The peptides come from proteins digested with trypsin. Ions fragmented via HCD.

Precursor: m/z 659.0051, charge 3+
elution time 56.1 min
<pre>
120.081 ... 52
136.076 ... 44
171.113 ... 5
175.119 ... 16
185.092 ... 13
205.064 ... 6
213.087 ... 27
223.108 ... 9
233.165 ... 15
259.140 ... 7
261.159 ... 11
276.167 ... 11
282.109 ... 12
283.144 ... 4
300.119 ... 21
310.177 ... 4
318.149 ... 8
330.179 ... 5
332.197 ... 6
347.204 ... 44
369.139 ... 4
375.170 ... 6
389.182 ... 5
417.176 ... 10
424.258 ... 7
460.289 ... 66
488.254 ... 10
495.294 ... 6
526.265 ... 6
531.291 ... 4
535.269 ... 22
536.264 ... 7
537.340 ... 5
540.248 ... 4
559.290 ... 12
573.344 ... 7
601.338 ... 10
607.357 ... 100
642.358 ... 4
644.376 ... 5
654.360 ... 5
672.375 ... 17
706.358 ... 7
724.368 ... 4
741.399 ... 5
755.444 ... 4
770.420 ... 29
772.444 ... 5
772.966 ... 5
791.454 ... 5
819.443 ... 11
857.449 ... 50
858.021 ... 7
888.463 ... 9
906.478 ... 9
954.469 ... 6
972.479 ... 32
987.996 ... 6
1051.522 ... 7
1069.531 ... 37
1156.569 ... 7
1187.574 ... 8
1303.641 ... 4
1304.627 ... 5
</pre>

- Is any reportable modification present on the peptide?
  Yes, it is modified: oxidation on M5.

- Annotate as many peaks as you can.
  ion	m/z
y1 +R	175.119
y2 +T	276.167
y3 +A	347.204
y4 +L	460.289
y5 +F	607.357
y6 +Y	770.420
y7 +S	857.449
y8 +D	972.479
y9 +P	1069.531
y9(2+)	535.269
y10 +S	1156.569
y11 +F	1303.641
b2 +IG	171.113
b5 +IGM[Oxidation]	488.254
b6 +L	601.338
b7 +A	672.375
b8 +F	819.443
b9 +S	906.478
y2-NH3	259.140
y3-NH3	330.179
y8-H2O	954.469
y9-H2O	1051.522
y9-H2O(2+)	526.265
b5-CH4SO	424.258
b6-CH4SO	537.340
b7-H2O	654.360
b8-CH4SO	755.444
b9-H2O	888.463
b12-H2O	1187.574
a6	573.344
a7	644.376
a8	791.454
int(SP)	185.092
int(GM[Oxidation])	205.064
int(PD)	213.087
int(FL-CO)	233.165
int(FL)	261.159
int(SPD-H2O)	282.109
int(SPD)	300.119
int(IGM[Oxidation])	318.149
int(LAF)	332.197
int(GIGM[Oxidation])	375.170
F immonium	120.081
Y immonium	136.076

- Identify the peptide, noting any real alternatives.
  IGIGM[Oxidation]LAFSPDSYFLATR
Certainty: almost certain
Other contenders: none in contention

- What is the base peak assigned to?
  The ion y5 gives the peak at m/z 607.357; it corresponds to the last 5 residues (FLATR), charge 1+.